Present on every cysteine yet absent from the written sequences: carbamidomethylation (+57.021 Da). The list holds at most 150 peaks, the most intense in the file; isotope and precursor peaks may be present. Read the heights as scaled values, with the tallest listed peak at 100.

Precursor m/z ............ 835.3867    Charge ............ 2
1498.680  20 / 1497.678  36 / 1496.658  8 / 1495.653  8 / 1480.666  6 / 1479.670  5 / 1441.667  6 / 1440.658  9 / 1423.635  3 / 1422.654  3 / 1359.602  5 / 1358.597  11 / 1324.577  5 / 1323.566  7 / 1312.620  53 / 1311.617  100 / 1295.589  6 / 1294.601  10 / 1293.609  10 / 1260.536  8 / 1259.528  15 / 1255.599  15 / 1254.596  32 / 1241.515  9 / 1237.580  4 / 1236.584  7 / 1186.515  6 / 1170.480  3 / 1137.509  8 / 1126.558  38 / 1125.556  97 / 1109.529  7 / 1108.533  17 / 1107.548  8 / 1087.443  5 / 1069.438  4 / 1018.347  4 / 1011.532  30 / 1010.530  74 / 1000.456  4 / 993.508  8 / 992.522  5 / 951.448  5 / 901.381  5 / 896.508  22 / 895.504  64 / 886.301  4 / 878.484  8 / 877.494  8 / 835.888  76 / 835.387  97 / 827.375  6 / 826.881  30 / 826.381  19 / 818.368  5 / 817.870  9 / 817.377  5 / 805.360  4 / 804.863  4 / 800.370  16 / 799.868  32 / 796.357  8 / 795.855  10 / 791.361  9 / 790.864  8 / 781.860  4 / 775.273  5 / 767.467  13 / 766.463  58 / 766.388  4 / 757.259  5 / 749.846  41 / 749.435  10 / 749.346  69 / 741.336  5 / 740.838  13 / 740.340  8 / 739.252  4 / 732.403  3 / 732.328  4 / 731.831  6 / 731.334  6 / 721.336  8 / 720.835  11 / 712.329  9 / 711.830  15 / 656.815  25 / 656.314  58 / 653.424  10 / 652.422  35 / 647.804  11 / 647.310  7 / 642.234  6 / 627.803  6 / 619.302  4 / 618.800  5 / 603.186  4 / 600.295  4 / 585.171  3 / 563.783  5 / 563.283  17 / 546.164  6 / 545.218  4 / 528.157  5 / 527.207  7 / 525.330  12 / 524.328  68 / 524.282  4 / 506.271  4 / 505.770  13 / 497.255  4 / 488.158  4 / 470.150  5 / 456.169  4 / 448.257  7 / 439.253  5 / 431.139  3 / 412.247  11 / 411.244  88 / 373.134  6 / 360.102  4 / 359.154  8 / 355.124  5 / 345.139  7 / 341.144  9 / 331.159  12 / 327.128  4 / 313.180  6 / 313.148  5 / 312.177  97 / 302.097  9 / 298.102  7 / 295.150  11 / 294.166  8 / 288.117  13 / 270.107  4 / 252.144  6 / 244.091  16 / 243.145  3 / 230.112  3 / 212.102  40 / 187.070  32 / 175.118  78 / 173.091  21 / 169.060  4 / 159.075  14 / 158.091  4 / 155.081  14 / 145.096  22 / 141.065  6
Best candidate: ATGEGEDDENKLVHR - confident
Modifications: none
Elemental formula: C67H108N22O28
Precursor mass error: -6.9 ppm
Share of listed intensity explained: 92%
Bond coverage: 14 of 14
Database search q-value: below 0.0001
Protein's organism: Flavobacterium johnsoniae
Precursor neutral mass: 1668.759 Da
Matched peaks:
internal TG-H2O 141.065
a2 145.096
b2-H2O 155.081
y1-NH3 158.091
internal TG 159.075
internal GE-H2O 169.060
b2 173.091
y1 175.118
internal GE 187.070
b3-H2O 212.102
b3 230.112
internal NK 243.145
internal EN 244.091
internal TGE-H2O 270.107
internal TGE 288.117
y2-H2O 294.166
y2-NH3 295.150
internal GED 302.097
y2 312.177
y2 M+1 313.180
a4 331.159
b4-H2O 341.144
internal TGEG 345.139
b4 359.154
internal EDD 360.102
internal GEGE 373.134
y3 411.244
y3 M+1 412.247
internal EGED 431.139
y7-H2O++ 439.253
y7++ 448.257
y8-NH3++ 497.255
y8++ 505.770
y8++ M+1 506.271
y4 524.328
y4 M+1 525.330
b6-H2O 527.207
b6 545.218
y9++ 563.283
y9++ M+1 563.783
y10-H2O++ 618.800
y10-H2O++ M+1 619.302
y10++ 627.803
b7-H2O 642.234
y11-H2O++ 647.310
y11-NH3++ 647.804
y5 652.422
y5 M+1 653.424
y11++ 656.314
y11++ M+1 656.815
y12-H2O++ 711.830
y12-H2O++ M+1 712.329
y12++ 720.835
y12++ M+1 721.336
y13-H2O++ 740.340
y13-NH3++ 740.838
y13-NH3++ M+1 741.336
y13++ 749.346
y6-NH3 749.435
y13++ M+1 749.846
b8-H2O 757.259
y6 766.463
y6 M+1 767.467
b8 775.273
y14-H2O++ 790.864
y14-NH3++ 791.361
y14++ 799.868
y14++ M+1 800.370
precursor-H2O++ 826.381
precursor-NH3++ 826.881
precursor-NH3++ M+1 827.375
precursor++ 835.387
precursor++ M+1 835.888
y7-H2O 877.494
y7-NH3 878.484
b9-H2O 886.301
y7 895.504
y7 M+1 896.508
y8-H2O 992.522
y8-NH3 993.508
y8 1010.530
y8 M+1 1011.532
b10 1018.347
y9-H2O 1107.548
y9-NH3 1108.533
y9-NH3 M+1 1109.529
y9 1125.556
y9 M+1 1126.558
y10-H2O 1236.584
y10-H2O M+1 1237.580
b12-H2O 1241.515
y10 1254.596
y10 M+1 1255.599
b12 1259.528
b12 M+1 1260.536
y11-H2O 1293.609
y11-NH3 1294.601
y11 1311.617
y11 M+1 1312.620
b13 1358.597
b13 M+1 1359.602
y12-H2O 1422.654
y12-NH3 1423.635
y12 1440.658
y12 M+1 1441.667
y13-H2O 1479.670
y13-NH3 1480.666
b14 1495.653
b14 M+1 1496.658
y13 1497.678
y13 M+1 1498.680

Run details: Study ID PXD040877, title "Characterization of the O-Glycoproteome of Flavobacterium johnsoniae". Sample organism: Flavobacterium johnsoniae UW101. Sample details: strain: UW101; material: soluble fraction; extract: SDS-PAGE gel bands, trypsin digest. Peptides were generated by digestion with trypsin. The instrument was Orbitrap Fusion Lumos.